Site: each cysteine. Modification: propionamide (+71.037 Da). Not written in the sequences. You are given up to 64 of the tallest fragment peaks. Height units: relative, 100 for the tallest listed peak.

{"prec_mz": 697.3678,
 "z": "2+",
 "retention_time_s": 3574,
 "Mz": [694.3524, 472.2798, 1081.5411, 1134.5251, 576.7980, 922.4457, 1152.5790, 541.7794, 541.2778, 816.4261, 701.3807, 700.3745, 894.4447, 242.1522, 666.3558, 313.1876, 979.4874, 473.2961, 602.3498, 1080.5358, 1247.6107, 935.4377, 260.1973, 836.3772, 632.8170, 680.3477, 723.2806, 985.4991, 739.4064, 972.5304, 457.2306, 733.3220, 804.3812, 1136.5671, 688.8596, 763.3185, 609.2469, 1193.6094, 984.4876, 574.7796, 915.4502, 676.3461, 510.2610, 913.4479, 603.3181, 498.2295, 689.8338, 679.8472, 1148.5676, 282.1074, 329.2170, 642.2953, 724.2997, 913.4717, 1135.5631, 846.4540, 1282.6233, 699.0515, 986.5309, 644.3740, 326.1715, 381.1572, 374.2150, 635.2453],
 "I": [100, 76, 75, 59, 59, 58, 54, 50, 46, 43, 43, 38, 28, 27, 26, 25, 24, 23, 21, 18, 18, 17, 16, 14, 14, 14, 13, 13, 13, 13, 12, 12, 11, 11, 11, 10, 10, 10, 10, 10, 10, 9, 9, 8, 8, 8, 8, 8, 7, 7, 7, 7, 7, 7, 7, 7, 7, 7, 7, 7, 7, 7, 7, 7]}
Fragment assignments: 602.3498 = y5, 739.4064 = y6, 913.4479 = y7, 457.2306 = y7++, 984.4876 = y8, 1081.5411 = y9, 541.2778 = y9++, 1152.5790 = y10, 576.7980 = y10++, 242.1522 = b2, 313.1876 = b3, 1148.5676 = b10, 574.7796 = b10++, 1247.6107 = b11, 1135.5631 = y10-NH3, 688.8596 = precursor-NH3++, 609.2469 = internal PACHE, 541.7794 = y9++ isotope
Sequence: LQAPACHENLVK, near certain
Mods: only the fixed ones; Calculated mass: 1392.7184 Da; Precursor mass error: +1.9 ppm; Bond coverage: 8 of 11; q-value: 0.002

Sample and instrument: Sample species: Homo sapiens. Sample details: material: cerebral cortex; clinical group: Alzheimer disease; extract: sarkosyl-insoluble fraction. Proteins were subjected to digestion with trypsin. The data come from timsTOF Pro.